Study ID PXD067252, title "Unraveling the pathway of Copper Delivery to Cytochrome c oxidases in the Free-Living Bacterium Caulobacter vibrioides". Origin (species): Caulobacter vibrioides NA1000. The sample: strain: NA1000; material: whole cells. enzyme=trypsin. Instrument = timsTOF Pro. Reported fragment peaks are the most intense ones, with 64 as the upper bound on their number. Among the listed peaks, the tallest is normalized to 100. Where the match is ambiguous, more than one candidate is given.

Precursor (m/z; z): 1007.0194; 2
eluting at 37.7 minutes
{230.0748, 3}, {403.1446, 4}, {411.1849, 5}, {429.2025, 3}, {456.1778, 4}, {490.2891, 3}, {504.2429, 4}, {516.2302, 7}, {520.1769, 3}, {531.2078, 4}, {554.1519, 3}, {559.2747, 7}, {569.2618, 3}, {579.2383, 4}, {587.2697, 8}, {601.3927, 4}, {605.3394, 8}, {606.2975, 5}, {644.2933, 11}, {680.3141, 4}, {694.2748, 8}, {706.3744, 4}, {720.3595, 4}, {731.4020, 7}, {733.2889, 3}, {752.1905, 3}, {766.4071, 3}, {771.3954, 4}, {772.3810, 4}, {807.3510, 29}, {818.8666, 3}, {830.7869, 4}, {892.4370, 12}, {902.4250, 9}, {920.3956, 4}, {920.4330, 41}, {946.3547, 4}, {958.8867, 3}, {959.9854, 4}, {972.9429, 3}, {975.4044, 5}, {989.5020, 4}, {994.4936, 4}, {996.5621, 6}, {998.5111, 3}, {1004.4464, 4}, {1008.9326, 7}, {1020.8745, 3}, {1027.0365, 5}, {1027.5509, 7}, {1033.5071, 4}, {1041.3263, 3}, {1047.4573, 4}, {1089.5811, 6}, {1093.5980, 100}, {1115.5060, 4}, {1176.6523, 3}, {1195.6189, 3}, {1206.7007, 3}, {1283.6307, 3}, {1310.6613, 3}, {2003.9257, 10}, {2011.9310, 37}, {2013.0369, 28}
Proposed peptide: IDSAEAGYLPPPALESVQR (prob. 0.90)
Monoisotopic mass: 2012.0215 Da
Precursor mass error: +1.4 ppm
Share of listed intensity explained: 54%
Backbone bonds with an ion: 7 of 18
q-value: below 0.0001
Organism: Caulobacter vibrioides
Measured neutral mass: 2012.024 Da
Assignments:
{230.0748, 3} unknown, {403.1446, 4} internal DSAE, {411.1849, 5} unknown, {429.2025, 3} unknown, {456.1778, 4} unknown, {490.2891, 3} unknown, {504.2429, 4} unknown, {516.2302, 7} b5, {520.1769, 3} unknown, {531.2078, 4} unknown, {554.1519, 3} unknown, {559.2747, 7} a6, {569.2618, 3} b6-H2O, {579.2383, 4} unknown, {587.2697, 8} b6, {601.3927, 4} unknown, {605.3394, 8} unknown, {606.2975, 5} unknown, {644.2933, 11} b7, {680.3141, 4} unknown, {694.2748, 8} unknown, {706.3744, 4} unknown, {720.3595, 4} unknown, {731.4020, 7} y6, {733.2889, 3} unknown, {752.1905, 3} unknown, {766.4071, 3} unknown, {771.3954, 4} unknown, {772.3810, 4} unknown, {807.3510, 29} b8, {818.8666, 3} unknown, {830.7869, 4} unknown, {892.4370, 12} a9, {902.4250, 9} b9-H2O, {920.3956, 4} unknown, {920.4330, 41} b9, {946.3547, 4} unknown, {958.8867, 3} unknown, {959.9854, 4} unknown, {972.9429, 3} unknown, {975.4044, 5} unknown, {989.5020, 4} unknown, {994.4936, 4} unknown, {996.5621, 6} y9, {998.5111, 3} parent-NH3^2, {1004.4464, 4} unknown, {1008.9326, 7} unknown, {1020.8745, 3} unknown, {1027.0365, 5} unknown, {1027.5509, 7} unknown, {1033.5071, 4} unknown, {1041.3263, 3} unknown, {1047.4573, 4} unknown, {1089.5811, 6} unknown, {1093.5980, 100} y10, {1115.5060, 4} unknown, {1176.6523, 3} unknown, {1195.6189, 3} unknown, {1206.7007, 3} y11, {1283.6307, 3} unknown, {1310.6613, 3} unknown, {2003.9257, 10} unknown, {2011.9310, 37} unknown, {2013.0369, 28} parent